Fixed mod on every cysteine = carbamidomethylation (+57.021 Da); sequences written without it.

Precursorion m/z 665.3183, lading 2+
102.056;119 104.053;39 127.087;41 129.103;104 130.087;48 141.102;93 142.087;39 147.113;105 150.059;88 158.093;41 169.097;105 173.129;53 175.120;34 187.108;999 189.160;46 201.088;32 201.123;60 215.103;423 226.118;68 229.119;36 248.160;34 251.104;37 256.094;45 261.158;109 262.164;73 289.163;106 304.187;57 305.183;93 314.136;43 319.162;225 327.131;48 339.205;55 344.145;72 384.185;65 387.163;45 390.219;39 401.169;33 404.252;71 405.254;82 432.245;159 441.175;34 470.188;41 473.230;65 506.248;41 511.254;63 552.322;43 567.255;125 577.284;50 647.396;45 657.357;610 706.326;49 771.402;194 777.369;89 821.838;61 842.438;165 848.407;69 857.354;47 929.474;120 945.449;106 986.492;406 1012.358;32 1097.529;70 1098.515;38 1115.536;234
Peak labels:
102.056  imm. E
129.103  y1-H2O
130.087  y1-NH3
147.113  y1
187.108  a2
201.123  VE-CO internal
215.103  b2
226.118  PQ internal
229.119  VE internal
319.162  y3
339.205  PQI internal
344.145  b3
401.169  b4
432.245  y4
470.188  b5-H2O
511.254  PQIGD internal
657.357  y6
771.402  y7
842.438  y8
929.474  y9
986.492  y10
1097.529  y11-H2O
1098.515  y11-NH3
1115.536  y11
Proposed peptide: DVEGSANPQIGDK
ID confidence: 99%
Calculated mass: 1328.6208 Da; Precursor mass error: +0.9 ppm; Intensity explained: 65%; Bonds covered: 9 of 12; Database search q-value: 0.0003; Precursor neutral mass: 1328.622 Da; Order not shown by the fragments: D1-V2, P8-Q9, G11-D12

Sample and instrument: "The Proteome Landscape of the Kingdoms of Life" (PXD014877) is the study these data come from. Proteolytic enzyme: trypsin. Mass spectrometer: Q Exactive. Fragmentation method: HCD.